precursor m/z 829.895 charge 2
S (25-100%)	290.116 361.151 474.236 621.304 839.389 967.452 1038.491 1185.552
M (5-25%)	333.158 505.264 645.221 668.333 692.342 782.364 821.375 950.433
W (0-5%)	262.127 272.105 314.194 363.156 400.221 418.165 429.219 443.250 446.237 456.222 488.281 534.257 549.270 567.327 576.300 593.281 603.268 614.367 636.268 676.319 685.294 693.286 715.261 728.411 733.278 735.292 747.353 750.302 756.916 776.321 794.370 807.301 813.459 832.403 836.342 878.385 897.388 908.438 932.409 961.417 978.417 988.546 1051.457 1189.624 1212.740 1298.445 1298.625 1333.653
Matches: {"(fo)-FNALFAQGNYSEAAK": "90%"}
Elemental formula: C75H107N19O24
Calculated mass: 1657.7736 Da
Matched intensity: 80%
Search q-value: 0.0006
Order not shown by the fragments: F1-N2, S11-K15
Fragment matches: [(505.264, "y5"), (668.333, "y6 +Y"), (782.364, "y7 +N"), (839.389, "y8 +G"), (967.452, "y9 +Q"), (1038.491, "y10 +A"), (1185.552, "y11 +F"), (593.281, "y11++"), (1298.625, "y12 +L"), (290.116, "b2 +(fo)-FN"), (361.151, "b3 +A"), (474.236, "b4 +L"), (621.304, "b5 +F"), (692.342, "b6 +A"), (400.221, "y4-H2O"), (950.433, "y9-NH3"), (272.105, "b2-H2O"), (456.222, "b4-H2O"), (333.158, "a3"), (821.375, "precursor-NH3++")]

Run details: Organism of origin: Mus musculus. Brain tissue sonicated in urea/SDS lysis buffer, lipid and nucleic acid removal, pre-clearing, enrichment of azide-labelled proteins on DBCO agarose beads, digestion, desalting; nanoElute C18 25 cm, 32 min gradient, timsTOF Pro DDA-PASEF. Sample conditions: extract: BONCAT-labelled protein enrichment (DBCO beads). Cleavage enzyme: trypsin. MS instrument: timsTOF Pro.